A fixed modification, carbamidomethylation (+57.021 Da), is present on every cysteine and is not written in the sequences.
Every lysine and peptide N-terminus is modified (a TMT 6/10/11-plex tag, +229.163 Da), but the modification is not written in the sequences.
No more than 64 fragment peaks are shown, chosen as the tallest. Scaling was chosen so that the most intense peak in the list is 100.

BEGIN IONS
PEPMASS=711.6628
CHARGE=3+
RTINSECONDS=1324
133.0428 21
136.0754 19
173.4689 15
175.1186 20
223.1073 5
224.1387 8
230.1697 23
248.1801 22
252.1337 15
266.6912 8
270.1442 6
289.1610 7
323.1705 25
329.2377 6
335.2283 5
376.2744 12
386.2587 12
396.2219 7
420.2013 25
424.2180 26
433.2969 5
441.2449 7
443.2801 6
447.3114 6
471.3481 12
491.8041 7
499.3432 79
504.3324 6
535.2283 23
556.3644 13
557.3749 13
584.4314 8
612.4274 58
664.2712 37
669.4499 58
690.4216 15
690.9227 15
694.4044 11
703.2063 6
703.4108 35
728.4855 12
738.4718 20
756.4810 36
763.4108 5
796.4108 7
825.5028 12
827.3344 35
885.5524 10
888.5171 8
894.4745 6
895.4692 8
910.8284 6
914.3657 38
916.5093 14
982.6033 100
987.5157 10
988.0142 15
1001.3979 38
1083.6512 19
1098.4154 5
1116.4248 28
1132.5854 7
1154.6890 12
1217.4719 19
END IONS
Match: VGLIGSCTN(deam)SSYEDMNR [high, 99%]
Formula: C84[13C]4H142N23[15N]O33S2
Explained intensity: 57%
Bond coverage: 16 of 16
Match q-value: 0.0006
From protein: Aconitate hydratase, mitochondrial (CTHT_0048840, G0SB45)
Position in protein: 363-379
Taxon: Chaetomium thermophilum
Residues whose order the peaks leave open: none
Annotated peaks:
| m/z | ion |
|---|---|
| 133.0428 | immonium C(cam) |
| 136.0754 | immonium Y |
| 175.1186 | y1 |
| 230.1697 | cleaved tag |
| 289.1610 | y2 |
| 329.2377 | b1 |
| 386.2587 | b2 |
| 420.2013 | y3 |
| 471.3481 | a3 |
| 499.3432 | b3 |
| 535.2283 | y4 |
| 584.4314 | a4 |
| 612.4274 | b4 |
| 664.2712 | y5 |
| 669.4499 | b5 |
| 728.4855 | a6 |
| 738.4718 | b6-H2O |
| 756.4810 | b6 |
| 827.3344 | y6 |
| 888.5171 | a7 |
| 914.3657 | y7 |
| 916.5093 | b7 |
| 1001.3979 | y8 |
| 1098.4154 | y9-H2O |
| 1116.4248 | y9 |
| 1132.5854 | b9 |
| 1217.4719 | y10 |

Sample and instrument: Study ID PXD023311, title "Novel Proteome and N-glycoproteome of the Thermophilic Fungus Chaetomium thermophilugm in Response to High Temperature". Biological source: Thermochaetoides thermophila. Recorded for this sample: strain: CGMCC 3.17990; material: mycelium; medium: CCM medium; time: 3 days growth; temperature: 30, 50 and 55 °C mixed in one TMT set; fraction: 10. Protease: trypsin. Run on Q Exactive Plus, fragmented with HCD.